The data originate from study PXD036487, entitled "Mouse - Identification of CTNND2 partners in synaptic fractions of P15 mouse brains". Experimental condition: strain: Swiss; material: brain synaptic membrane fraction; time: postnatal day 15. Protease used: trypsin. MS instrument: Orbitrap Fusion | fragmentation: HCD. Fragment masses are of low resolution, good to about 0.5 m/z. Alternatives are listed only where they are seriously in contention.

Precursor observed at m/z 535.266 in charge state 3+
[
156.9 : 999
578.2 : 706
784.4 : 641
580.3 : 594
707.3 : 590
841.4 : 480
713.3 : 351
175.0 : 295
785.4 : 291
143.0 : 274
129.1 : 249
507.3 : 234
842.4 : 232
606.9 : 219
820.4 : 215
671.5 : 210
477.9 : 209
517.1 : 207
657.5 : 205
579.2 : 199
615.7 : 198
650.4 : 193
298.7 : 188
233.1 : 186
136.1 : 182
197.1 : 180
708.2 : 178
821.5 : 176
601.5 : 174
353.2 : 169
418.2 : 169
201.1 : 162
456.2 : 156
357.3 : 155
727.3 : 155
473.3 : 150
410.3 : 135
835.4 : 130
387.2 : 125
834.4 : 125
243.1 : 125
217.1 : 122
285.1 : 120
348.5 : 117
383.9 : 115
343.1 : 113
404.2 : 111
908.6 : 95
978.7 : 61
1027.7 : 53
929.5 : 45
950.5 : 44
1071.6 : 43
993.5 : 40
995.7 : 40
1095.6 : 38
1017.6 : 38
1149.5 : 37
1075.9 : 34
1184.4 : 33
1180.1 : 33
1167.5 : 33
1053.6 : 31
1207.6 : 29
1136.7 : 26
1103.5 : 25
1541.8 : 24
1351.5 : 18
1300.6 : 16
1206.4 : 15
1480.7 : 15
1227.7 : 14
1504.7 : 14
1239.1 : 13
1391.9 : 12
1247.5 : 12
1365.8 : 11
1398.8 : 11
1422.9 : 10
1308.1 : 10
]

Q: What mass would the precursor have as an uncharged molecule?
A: 1602.776 Da, i.e. (m/z − 1.00728) × 3.

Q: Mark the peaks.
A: 578.2 (y5), 784.4 (b7), 707.3 (y6), 713.3 (b6), 175.0 (y1), 785.4 (b7 iso1), 507.3 (y4), 820.4 (y7), 579.2 (y5 iso1), 708.2 (y6 iso1), 456.2 (b4), 357.3 (b6++), 387.2 (y3-NH3), 383.9 (b7-H2O++), 343.1 (b3), 404.2 (y3)

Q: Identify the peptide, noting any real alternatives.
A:
* ARDIQEALEACQTR (very high)

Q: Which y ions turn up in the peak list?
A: y1, y3, y4, y5, y6 and y7.

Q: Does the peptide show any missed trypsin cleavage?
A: 1, located after R2.

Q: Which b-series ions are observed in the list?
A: b3, b4, b6 and b7.

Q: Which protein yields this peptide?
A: Transmembrane and coiled-coil domains protein 1 (Tmcc1, Q69ZZ6), residues 541 to 554.